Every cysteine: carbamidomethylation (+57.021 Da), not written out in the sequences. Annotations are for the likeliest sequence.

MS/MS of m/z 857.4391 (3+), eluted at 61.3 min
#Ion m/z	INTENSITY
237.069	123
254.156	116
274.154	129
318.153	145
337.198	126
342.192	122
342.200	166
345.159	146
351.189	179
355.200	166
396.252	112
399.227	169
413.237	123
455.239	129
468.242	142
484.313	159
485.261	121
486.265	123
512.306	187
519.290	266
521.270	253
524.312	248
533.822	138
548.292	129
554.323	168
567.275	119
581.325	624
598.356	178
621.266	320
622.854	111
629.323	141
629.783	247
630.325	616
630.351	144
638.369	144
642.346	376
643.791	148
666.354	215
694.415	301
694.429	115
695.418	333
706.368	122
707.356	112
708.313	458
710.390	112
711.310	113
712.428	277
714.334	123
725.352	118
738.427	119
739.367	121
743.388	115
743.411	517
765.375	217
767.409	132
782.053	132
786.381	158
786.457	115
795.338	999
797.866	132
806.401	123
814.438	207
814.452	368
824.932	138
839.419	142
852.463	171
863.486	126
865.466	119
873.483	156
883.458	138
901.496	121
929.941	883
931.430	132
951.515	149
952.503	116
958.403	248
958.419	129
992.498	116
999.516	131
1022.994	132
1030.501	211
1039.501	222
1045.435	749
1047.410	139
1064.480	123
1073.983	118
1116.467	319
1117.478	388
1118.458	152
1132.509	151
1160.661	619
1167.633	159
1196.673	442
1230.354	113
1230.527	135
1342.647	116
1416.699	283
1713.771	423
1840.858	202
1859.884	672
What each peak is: 342.200 is b3, 484.313 is a5, 512.306 is b5, 581.325 is b6-H2O, 621.266 is y5, 630.325 is int PGLSFQ, 694.415 is b7-H2O, 708.313 is y6, 712.428 is b7, 795.338 is y7, 929.941 is y17^2, 958.403 is y8, 1045.435 is y9, 1116.467 is y10, 1117.478 is y10 M+1, 1196.673 is b12-NH3, 1840.858 is y17-H2O
Proposed peptide: IIN[+0.9840]VASIPGLSFQLASYSSNNSMR
Probability correct: 85%
Next best: anything else 15%
Modified residues: deamidation on N3; Calculated monoisotopic mass: 2569.2846 Da; Mass error: +4.2 ppm; Intensity explained: 34%; Measured neutral mass: 2569.295 Da

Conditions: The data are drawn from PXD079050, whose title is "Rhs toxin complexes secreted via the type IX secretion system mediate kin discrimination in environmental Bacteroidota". This sample is of Chryseobacterium nematophagum origin. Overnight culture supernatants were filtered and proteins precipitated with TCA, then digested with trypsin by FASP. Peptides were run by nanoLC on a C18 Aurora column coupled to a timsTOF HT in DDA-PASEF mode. Recorded for this sample: material: culture supernatant (secreted proteins); genotype: wild type; time: overnight culture; extract: TCA precipitation. The proteins were cleaved with trypsin. Spectrometer: timsTOF HT.